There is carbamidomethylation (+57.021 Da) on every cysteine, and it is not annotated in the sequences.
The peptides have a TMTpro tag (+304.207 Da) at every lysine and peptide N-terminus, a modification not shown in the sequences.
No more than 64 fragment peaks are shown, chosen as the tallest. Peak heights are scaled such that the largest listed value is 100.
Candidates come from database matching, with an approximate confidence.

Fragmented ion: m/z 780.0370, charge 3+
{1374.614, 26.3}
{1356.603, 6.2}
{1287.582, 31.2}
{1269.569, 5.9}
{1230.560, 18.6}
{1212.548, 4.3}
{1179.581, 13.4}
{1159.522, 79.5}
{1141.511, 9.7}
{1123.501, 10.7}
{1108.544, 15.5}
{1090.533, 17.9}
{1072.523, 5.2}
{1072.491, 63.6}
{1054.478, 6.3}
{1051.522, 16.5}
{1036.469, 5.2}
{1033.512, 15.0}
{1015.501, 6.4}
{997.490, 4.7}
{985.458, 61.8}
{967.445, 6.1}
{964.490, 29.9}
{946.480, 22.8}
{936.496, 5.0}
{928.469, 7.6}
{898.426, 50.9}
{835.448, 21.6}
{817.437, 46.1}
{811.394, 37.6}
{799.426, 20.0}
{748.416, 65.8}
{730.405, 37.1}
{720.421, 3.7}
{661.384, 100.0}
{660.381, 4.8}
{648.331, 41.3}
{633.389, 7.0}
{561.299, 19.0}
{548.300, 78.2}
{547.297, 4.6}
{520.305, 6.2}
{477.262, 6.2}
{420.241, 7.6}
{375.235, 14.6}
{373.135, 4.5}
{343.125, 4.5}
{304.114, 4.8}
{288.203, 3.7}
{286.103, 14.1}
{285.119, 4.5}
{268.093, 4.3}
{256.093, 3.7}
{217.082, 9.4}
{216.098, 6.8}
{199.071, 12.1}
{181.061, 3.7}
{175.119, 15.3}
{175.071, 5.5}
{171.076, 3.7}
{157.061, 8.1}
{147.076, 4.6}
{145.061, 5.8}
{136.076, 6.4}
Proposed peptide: DGALSSESGASSSSYSGESLR [almost certain]
Modified residues: only the fixed ones; Theoretical neutral mass: 2337.0893 Da; Error: -0.0 ppm; Protein match: Coiled-coil domain containing 177 (Ccdc177, D4A8V2); Residues: 236-256; Taxon: Rattus norvegicus
Marked peaks: 175.119 [y1], 288.203 [y2], 375.235 [y3], 561.299 [y5], 648.331 [y6], 811.394 [y7], 898.426 [y8], 985.458 [y9], 1072.491 [y10], 1159.522 [y11], 1230.560 [y12], 1287.582 [y13], 1374.614 [y14], 420.241 [b1], 477.262 [b2], 548.300 [b3], 661.384 [b4], 748.416 [b5], 835.448 [b6], 964.490 [b7], 1051.522 [b8], 1108.544 [b9], 1179.581 [b10], 967.445 [y9-H2O], 1054.478 [y10-H2O], 1141.511 [y11-H2O], 1212.548 [y12-H2O], 1269.569 [y13-H2O], 1356.603 [y14-H2O], 730.405 [b5-H2O], 817.437 [b6-H2O], 946.480 [b7-H2O], 1033.512 [b8-H2O], 1090.533 [b9-H2O], 520.305 [a3], 633.389 [a4], 720.421 [a5], 936.496 [a7], 145.061 [internal-SG], 147.076 [internal-SS-CO], 157.061 [internal-SS-H2O], 175.071 [internal-SS], 199.071 [internal-SE-H2O], 216.098 [internal-SGA], 217.082 [internal-SE], 286.103 [internal-SSE-H2O], 304.114 [internal-SSE], 136.076 [imm(Y)]

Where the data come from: The sample originates from Rattus norvegicus. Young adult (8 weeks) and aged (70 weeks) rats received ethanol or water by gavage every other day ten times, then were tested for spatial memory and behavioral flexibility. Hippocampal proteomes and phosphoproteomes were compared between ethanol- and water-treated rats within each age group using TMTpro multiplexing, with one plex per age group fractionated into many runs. Sample conditions: material: hippocampus; time: young adult (8 weeks old at start); tmt mix: ethanol gavage and water gavage rats; fraction: 8. enzyme=trypsin. The instrument in this experiment was Q Exactive HF.